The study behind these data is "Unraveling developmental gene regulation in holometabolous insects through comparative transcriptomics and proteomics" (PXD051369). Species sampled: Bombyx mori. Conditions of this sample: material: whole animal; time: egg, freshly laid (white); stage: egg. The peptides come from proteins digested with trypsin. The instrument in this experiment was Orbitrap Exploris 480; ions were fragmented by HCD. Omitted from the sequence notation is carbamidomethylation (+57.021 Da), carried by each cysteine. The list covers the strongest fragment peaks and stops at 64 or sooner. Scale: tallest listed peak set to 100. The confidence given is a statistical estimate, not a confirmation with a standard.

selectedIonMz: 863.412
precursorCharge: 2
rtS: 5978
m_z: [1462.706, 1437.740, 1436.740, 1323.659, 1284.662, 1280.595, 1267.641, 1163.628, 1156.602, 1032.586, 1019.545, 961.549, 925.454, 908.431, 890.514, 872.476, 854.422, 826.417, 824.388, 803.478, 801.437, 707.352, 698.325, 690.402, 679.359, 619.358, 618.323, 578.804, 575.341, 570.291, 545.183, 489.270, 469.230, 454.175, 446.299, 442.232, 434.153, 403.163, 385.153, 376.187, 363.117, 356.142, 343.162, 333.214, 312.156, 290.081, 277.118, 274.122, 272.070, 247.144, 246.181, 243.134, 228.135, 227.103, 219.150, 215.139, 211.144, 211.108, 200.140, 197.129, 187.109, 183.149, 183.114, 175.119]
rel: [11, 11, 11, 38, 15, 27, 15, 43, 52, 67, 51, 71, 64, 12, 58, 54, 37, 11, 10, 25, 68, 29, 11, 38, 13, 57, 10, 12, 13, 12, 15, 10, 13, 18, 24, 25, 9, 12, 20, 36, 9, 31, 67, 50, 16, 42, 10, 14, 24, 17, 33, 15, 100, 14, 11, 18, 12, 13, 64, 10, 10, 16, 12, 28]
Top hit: ECLCMAASLAPAYLR [almost certain, 99%]
Modifications: only the fixed ones | Chemical formula: C73H120N20O22S3 | Monoisotopic mass: 1724.8048 Da | Bond coverage: 10 of 14 | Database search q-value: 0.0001 | From protein: Heparanase (A0A8R1WL61) | Position in protein: 61-75
Fragment assignments: 175.119 -> y1, 272.070 -> b2-H2O, 274.122 -> internal-MAA, 290.081 -> b2, 363.117 -> internal-CMA, 385.153 -> b3-H2O, 403.163 -> b3, 434.153 -> internal-CLC, 545.183 -> b4-H2O, 619.358 -> y5, 690.402 -> y6, 803.478 -> y7, 890.514 -> y8, 961.549 -> y9, 1032.586 -> y10, 1163.628 -> y11, 1323.659 -> y12, 1436.740 -> y13, 1437.740 -> y13 13C